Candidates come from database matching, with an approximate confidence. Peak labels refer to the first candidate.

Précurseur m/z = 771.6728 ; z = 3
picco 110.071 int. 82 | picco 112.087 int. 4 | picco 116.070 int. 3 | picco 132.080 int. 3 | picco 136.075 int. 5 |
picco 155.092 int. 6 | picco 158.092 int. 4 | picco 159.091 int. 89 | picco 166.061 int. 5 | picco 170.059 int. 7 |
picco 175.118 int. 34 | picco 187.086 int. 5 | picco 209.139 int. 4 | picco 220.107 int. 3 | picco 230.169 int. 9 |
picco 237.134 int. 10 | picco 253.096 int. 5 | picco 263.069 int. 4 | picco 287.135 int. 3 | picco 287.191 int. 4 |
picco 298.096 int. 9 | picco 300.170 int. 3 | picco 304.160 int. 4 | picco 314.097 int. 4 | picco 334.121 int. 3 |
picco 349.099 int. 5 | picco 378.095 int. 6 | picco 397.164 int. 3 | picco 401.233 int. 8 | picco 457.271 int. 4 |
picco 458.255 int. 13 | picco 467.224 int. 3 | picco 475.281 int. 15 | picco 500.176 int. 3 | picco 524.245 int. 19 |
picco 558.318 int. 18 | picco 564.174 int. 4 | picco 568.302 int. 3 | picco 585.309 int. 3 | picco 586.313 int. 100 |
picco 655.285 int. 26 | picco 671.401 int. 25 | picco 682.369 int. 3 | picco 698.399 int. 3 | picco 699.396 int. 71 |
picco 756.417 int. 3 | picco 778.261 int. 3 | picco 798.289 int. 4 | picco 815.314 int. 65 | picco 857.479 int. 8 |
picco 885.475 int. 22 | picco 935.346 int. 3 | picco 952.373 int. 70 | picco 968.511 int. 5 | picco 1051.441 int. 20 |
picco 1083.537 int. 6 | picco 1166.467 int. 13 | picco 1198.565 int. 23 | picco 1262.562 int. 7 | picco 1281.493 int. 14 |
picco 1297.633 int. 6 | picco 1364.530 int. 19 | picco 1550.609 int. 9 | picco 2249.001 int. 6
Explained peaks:
175.118: y1
304.160: y2
467.224: y3
524.245: y4
655.285: y5
815.314: y6
952.373: y7
1051.441: y8
1166.467: y9
1281.493: y10
287.191: b1
401.233: b2
458.255: b3
586.313: b4
699.396: b5
885.475: b6
1262.562: b9
158.092: y1-NH3
287.135: y2-NH3
798.289: y6-NH3
935.346: y7-NH3
1364.530: y11-CH4SO
1550.609: y12-CH4SO
568.302: b4-H2O
682.369: b5-NH3
968.511: b7-CH4SO
1083.537: b8-CH4SO
1198.565: b9-CH4SO
1297.633: b10-CH4SO
558.318: a4
671.401: a5
857.479: a6
209.139: int(VH-CO)
237.134: int(VH)
263.069: int(M(ox)D)
298.096: int(HC(cam))
300.170: int(IW)
334.121: int(WM(ox))
349.099: int(C(cam)MG)
378.095: int(M(ox)DD)
397.164: int(VHC(cam))
564.174: int(WM(ox)DD)
110.071: imm H
112.087: imm R-NH3
136.075: imm Y
159.091: imm W
230.169: whole tag
Shortlist:
- (tmt)-GNGQIWM(ox)DDVHC(cam)MGYER, secure
Monoisotopic mass: 2311.9975 Da
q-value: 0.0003
Precursor neutral mass: 2311.997 Da
Residues the ladder does not order: none

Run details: Sample: Nematostella vectensis. Sample conditions: material: decellularized mesoglea (extracellular matrix). Digest: trypsin. The data come from Q Exactive.